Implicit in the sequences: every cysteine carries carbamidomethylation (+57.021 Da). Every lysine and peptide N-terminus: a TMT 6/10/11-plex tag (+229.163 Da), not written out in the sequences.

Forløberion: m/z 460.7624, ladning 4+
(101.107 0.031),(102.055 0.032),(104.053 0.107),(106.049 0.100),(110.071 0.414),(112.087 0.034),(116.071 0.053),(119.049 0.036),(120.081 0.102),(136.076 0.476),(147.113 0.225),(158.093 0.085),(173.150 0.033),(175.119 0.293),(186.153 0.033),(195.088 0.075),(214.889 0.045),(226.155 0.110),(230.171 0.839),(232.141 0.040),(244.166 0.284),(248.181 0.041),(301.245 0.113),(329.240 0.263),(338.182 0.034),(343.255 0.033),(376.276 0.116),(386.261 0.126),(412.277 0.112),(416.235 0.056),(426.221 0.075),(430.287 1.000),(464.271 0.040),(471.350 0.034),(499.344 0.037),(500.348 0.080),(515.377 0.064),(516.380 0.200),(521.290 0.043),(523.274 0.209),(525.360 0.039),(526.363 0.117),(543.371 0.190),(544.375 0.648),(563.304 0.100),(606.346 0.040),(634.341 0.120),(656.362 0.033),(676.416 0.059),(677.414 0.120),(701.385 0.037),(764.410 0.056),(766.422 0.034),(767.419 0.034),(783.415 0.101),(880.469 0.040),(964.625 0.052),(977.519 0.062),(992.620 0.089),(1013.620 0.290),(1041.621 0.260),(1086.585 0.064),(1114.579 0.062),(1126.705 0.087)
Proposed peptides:
1. FSGYKIYPGHGR (confidence 85%)
2. none of these (confidence 15%)
Modifications: only the fixed ones
Elemental formula: C81[13C]8H132N20[15N]2O20
Share of listed intensity explained: 36%
Bond coverage: 7 of 11
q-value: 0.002
Protein: Large ribosomal subunit protein eL24 (RPL24, P83731)
Protein positions: 8-19
Organism: Homo sapiens
Order not shown by the fragments: F1-S2, Y4-K5, I6-Y7, G9-H10
Identified fragments: immonium H (110.071), immonium R-NH3 (112.087), immonium F (120.081), immonium Y (136.076), y1-NH3 (158.093), y1 (175.119), cleaved tag (230.171), y2 (232.141), y4 (426.221), b2 (464.271), b3 (521.290), y5 (523.274), a5 (1013.620), b5 (1041.621)

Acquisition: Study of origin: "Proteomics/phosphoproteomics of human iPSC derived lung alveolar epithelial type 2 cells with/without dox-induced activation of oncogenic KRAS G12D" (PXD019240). This sample is of Homo sapiens origin. Sample conditions: strain: iPSC line with NKX2-1 GFP and SFTPC tdTomato reporters; material: iPSC-derived alveolar epithelial type 2 cells; genotype: doxycycline-inducible KRAS G12D in AAVS1; extract: whole proteome; tmt mix: doxycycline vs vehicle. Digested with trypsin. The instrument used was Q Exactive HF-X. Charge deconvolution was applied to those fragments whose charge was readable.